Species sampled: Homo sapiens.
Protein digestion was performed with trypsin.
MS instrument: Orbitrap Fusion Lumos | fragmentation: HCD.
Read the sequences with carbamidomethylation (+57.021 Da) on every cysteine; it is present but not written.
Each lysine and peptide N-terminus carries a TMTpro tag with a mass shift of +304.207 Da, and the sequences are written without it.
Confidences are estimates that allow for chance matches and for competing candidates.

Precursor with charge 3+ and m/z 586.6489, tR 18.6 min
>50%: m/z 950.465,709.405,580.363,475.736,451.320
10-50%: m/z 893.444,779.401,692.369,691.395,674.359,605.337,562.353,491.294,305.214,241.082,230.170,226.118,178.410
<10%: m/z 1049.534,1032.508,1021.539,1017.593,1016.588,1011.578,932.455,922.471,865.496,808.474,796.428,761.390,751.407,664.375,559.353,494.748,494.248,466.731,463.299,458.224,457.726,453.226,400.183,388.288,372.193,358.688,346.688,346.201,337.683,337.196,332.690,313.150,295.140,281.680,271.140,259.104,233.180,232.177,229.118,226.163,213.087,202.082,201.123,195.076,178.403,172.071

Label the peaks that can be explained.
451.32 y1 +K; 226.16 y1++; 580.36 y2 +E; 709.41 y3 +E; 808.47 y4 +V; 865.50 y5 +G; 491.29 b1 +W; 605.34 b2 +N; 692.37 b3 +S; 779.40 b4 +S; 893.44 b5 +N; 950.47 b6 +G; 1049.53 b7 +V; 562.35 y2-H2O; 281.68 y2-H2O++; 691.40 y3-H2O; 346.20 y3-H2O++; 674.36 b3-H2O; 761.39 b4-H2O; 932.46 b6-H2O; 1032.51 b7-NH3; 463.30 a1; 664.38 a3; 751.41 a4; 922.47 a6; 1021.54 a7; 172.07 int(NG); 201.12 int(VE-CO); 202.08 int(NS); 229.12 int(VE); 259.10 int(SNG); 271.14 int(NGV); 400.18 int(NGVE); 305.21 intact tag

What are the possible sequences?
1. WNSSNGVEEK (very strong, 99%)